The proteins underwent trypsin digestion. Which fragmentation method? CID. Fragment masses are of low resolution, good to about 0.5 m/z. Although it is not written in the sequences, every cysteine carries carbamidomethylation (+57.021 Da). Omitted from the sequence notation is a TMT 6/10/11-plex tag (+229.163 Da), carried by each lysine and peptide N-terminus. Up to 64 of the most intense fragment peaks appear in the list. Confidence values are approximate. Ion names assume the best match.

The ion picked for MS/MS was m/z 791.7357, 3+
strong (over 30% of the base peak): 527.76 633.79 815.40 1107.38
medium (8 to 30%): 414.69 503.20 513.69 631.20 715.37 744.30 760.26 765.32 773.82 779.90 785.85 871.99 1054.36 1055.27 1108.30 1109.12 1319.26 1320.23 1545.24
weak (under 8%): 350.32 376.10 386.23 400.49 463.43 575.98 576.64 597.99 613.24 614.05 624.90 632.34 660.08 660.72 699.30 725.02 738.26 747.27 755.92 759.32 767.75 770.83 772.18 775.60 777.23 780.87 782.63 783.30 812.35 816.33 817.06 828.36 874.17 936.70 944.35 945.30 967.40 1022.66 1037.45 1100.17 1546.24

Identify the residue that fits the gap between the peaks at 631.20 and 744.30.
Gap 113.10: leucine or isoleucine (L/I), residue mass 113.08.

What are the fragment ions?
y4 (503.20), y5 +Q (631.20), y6 +I (744.30), y8 +EA (944.35), y9 +Y (1107.38), y11^2+ +PD (660.72), y13^2+ +PE (773.82), b1 +R (386.23), b4 +PSE (699.30), b5 +E (828.36), b5^2+ (414.69), b7 +PE (1054.36), b7^2+ (527.76), b9^2+ +PD (633.79), b10^2+ +Y (715.37), b11^2+ +E (779.90), b13^2+ +AI (871.99), y5-18 (613.24), b7-17 (1037.45), b11-18^2+ (770.83), y7 or b12^2+ (815.40), parent-18^3+ (785.85), y5 isotope (632.34), y8 isotope (945.30), b7 isotope (1055.27), y9 isotope (1108.30)

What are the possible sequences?
1) RPSEEPEPDYEAIQTLNR (99%)

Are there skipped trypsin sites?
Missed cleavages: none.

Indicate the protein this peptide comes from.
Phosphoprotein associated with glycosphingolipid-enriched microdomains 1 (PAG1, Q9NWQ8, Homo sapiens), residues 378 to 395 (other genes whose proteins hold it: 1).